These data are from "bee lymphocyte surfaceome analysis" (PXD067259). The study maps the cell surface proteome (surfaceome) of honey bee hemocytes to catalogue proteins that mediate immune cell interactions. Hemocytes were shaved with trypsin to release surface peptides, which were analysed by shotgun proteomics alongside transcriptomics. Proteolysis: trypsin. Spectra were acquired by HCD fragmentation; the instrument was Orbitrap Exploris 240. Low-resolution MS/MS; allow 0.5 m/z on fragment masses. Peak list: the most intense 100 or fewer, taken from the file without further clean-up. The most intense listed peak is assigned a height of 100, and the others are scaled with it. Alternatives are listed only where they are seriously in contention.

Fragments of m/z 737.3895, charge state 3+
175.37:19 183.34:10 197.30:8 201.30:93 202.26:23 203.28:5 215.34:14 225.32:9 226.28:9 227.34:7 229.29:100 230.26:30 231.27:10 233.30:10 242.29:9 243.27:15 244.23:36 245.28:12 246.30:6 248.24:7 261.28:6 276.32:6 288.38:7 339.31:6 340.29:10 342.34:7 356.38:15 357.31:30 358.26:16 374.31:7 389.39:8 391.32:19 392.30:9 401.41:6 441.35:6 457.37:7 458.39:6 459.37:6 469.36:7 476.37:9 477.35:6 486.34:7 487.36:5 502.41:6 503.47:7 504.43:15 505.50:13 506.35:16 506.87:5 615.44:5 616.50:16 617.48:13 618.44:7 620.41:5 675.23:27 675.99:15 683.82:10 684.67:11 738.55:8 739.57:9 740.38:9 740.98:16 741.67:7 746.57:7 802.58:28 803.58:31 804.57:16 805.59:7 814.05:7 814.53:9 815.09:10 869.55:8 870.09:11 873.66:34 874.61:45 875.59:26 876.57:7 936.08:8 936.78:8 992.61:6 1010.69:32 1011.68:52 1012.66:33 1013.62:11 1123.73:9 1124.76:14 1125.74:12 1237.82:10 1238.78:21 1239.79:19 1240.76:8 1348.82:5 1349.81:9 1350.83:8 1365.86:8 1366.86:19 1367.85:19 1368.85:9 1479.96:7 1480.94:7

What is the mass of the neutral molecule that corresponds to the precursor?
Result 2209.147 Da; calc: (m/z − 1.00728) × 3.

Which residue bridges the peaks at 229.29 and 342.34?
It works out to 113.05, which fits leucine or isoleucine (L/I) (residue mass 113.08).

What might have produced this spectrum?
VELDQFIQNLHAGENTIIR
Conf.: 0.99

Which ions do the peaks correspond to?
175.37 → y1
201.30 → a2
229.29 → b2
288.38 → y2
342.34 → b3
401.41 → y3
457.37 → b4
502.41 → y4
616.50 → y5
683.82 → y12^2
802.58 → y7
873.66 → y8
1010.69 → y9
1123.73 → y10
1237.82 → y11
1348.82 → y12-17
1365.86 → y12

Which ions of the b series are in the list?
b2, b3 and b4.

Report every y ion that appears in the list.
y1, y2, y3, y4, y5, y7, y8, y9, y10, y11 and y12.